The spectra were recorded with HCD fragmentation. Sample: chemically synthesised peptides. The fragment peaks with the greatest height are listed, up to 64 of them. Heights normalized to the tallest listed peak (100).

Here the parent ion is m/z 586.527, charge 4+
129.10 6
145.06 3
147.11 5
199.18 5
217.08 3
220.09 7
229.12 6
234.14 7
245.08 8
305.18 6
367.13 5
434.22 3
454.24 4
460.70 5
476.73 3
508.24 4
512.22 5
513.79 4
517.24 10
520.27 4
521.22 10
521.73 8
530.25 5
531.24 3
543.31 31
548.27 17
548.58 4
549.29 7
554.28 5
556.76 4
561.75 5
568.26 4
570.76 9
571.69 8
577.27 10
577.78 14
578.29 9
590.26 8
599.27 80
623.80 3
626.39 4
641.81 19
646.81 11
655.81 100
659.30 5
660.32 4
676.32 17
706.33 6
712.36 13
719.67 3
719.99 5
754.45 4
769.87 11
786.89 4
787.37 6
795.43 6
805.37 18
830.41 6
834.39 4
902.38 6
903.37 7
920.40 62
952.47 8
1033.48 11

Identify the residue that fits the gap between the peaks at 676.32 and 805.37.
The gap equals 129.05 and corresponds to glutamate (E), which has a residue mass of 129.04.

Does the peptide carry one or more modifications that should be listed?
Yes, this peptide has carbamidomethylation on C7.

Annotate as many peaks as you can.
147.11: y1+ +K, 234.14: y2+ +S, 305.18: y3+ +A, 434.22: y4+ +E, 548.27: y5+ +N, 676.32: y6+ +Q, 805.37: y7+ +E, 920.40: y8+ +D, 460.70: y8++, 1033.48: y9+ +I, 517.24: y9++, 454.24: b4+, 570.76: b11++, 599.27: b12++ +G, 655.81: b13++ +L, 712.36: b14++ +I, 769.87: b15++ +D, 834.39: b16++ +E, 129.10: y1-H2O+, 531.24: y5-NH3+, 659.30: y6-NH3+, 902.38: y8-H2O+, 903.37: y8-NH3+, 508.24: y9-H2O++, 512.22: b10-H2O++, 561.75: b11-H2O++, 590.26: b12-H2O++, 646.81: b13-H2O++, 217.08: internal DT, 229.12: internal ID, 245.08: internal DE

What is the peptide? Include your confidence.
  TKSHPGC[Carbamidomethyl]GDTVGLIDEQNEASK, 99%

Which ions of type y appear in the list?
y1, y2, y3, y4, y5, y6, y7, y8 and y9.

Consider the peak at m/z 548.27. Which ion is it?
The signal at m/z 548.27 corresponds to y5+, namely the last 5 residues (NEASK), charge 1+.

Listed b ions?
b4, b11, b12, b13, b14, b15 and b16.

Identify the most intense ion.
What appears at m/z 655.81 is b13++, namely the first 13 residues (TKSHPGCGDTVGL), charge 2+.